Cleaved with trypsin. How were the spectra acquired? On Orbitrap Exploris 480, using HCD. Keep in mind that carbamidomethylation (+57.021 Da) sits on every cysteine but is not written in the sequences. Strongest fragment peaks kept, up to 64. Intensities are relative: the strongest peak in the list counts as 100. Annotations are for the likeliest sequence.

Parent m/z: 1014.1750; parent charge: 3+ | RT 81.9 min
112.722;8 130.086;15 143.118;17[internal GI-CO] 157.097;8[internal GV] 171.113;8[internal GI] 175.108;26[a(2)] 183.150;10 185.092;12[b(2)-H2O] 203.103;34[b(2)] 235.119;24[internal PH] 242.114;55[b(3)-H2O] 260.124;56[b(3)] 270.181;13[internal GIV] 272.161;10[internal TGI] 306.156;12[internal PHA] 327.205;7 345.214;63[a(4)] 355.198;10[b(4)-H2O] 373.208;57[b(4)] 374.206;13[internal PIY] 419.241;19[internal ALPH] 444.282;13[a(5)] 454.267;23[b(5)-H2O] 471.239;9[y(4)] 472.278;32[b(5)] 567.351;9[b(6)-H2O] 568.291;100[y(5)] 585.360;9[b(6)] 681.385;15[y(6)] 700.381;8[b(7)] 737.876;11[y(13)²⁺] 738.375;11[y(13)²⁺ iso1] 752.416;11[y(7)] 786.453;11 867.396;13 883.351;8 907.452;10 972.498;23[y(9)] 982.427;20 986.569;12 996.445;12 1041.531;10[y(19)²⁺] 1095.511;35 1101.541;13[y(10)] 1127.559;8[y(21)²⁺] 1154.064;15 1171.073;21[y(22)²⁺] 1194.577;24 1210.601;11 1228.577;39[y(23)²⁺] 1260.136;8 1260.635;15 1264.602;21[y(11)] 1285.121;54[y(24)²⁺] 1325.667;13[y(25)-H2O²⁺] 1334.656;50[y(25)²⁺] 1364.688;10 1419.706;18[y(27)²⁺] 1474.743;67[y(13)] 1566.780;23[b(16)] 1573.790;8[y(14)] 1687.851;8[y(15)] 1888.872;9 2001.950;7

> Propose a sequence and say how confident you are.
TTGIVLDSGDGVTHNVPIYEGYALPHAIM, almost certain

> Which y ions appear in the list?
y4, y5, y6, y7, y9, y10, y11, y13, y14, y15, y19, y21, y22, y23, y24, y25 and y27.

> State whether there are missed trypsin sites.
None were missed.

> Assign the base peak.
The peak at m/z 568.291 is y(5): the last 5 residues (PHAIM), charge 1+.

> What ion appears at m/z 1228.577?
m/z 1228.577 is labelled y(23)²⁺, which refers to the last 23 residues (DSGDGVTHNVPIYEGYALPHAIM), charge 2+.